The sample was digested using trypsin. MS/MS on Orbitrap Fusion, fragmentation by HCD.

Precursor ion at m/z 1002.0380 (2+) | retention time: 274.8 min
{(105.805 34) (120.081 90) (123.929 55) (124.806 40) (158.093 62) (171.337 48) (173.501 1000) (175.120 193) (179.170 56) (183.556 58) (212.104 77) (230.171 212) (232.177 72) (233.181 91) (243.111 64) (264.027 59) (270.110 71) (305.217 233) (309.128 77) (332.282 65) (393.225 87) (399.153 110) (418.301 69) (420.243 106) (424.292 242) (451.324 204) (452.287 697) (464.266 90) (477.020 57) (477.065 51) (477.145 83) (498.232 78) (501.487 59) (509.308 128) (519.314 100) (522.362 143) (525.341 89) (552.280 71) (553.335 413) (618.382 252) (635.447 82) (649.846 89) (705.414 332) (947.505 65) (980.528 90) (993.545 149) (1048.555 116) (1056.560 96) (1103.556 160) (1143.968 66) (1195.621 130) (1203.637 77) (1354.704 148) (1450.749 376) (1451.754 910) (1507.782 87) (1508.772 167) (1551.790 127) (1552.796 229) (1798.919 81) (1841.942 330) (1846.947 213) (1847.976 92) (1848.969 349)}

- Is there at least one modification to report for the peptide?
  Yes, record a TMTpro tag on the N-terminus.

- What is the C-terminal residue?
  The residue is arginine (R).

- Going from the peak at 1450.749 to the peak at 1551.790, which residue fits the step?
  Subtraction gives 101.041, which matches the residue mass of threonine (T) (101.048).

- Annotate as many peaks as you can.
  y1 +R	175.120
y3 +AF	393.225
y4 +A	464.266
y6 +IQ	705.414
y8 +NQ	947.505
y9 +T	1048.555
y10 +F	1195.621
y13 +PGT	1450.749
y14 +T	1551.790
b1 +[TMTpro]-F	452.287
b2 +T	553.335
b7	1056.560
y1-NH3	158.093
a1	424.292
a2	525.341
imm F	120.081
whole tag	305.217
y14 13C	1552.796

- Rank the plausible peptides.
  #1 [TMTpro]-FTPGTFTNQIQAAFR	0.99

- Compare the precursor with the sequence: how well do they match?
  m/z (calc) = 1002.0371; error = +0.9 ppm.

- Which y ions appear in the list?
  y1, y3, y4, y6, y8, y9, y10, y13 and y14.